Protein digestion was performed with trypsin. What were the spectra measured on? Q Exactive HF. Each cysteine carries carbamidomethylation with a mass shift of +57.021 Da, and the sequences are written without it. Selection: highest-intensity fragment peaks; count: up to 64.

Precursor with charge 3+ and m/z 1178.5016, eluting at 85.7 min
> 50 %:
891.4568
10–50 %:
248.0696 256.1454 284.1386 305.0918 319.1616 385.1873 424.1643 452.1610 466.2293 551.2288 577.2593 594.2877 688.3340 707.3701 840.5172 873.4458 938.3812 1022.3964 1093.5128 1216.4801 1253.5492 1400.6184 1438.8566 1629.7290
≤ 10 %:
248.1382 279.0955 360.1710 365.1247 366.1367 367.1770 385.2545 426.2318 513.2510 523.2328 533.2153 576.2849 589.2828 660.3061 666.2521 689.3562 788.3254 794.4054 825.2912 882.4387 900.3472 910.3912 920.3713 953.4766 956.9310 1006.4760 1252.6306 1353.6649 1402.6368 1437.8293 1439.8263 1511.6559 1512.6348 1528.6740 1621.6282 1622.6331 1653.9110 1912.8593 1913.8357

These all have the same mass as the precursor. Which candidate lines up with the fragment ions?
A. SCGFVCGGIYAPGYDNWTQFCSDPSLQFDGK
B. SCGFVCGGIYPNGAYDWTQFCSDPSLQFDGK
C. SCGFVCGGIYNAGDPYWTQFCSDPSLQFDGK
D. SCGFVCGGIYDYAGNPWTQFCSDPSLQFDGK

Option D, SCGFVCGGIYDYAGNPWTQFCSDPSLQFDGK. b and y ions that find a matching peak: 18 for A, 18 for B, 18 for C and 21 for D.

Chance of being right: 99%
Fragment ions: 319.1616: y3+ +DGK, 466.2293: y4+ +F, 594.2877: y5+ +Q, 707.3701: y6+ +L, 794.4054: y7+ +S, 891.4568: y8+ +P, 1006.4760: y9+ +D, 1093.5128: y10+ +S, 1253.5492: y11+ +C, 1400.6184: y12+ +F, 1528.6740: y13+ +Q, 1629.7290: y14+ +T, 1912.8593: y16+ +PW, 956.9310: y16++, 248.0696: b2+ +SC, 305.0918: b3+ +G, 452.1610: b4+ +F, 551.2288: b5+ +V, 938.3812: b9+, 1216.4801: b11+ +YD, 1621.6282: b15+, 576.2849: y5-H2O+, 577.2593: y5-NH3+, 689.3562: y6-H2O+, 873.4458: y8-H2O+, 1511.6559: y13-NH3+, 533.2153: b5-H2O+, 920.3713: b9-H2O+, 424.1643: a4+, 523.2328: a5+, 910.3912: a9+, 256.1454: int(PW-CO), 279.0955: int(YD), 284.1386: int(PW), 367.1770: int(PWT-H2O), 385.1873: int(PWT), 426.2318: int(PSLQ), 688.3340: int(PSLQFD), 1622.6331: b15+ isotope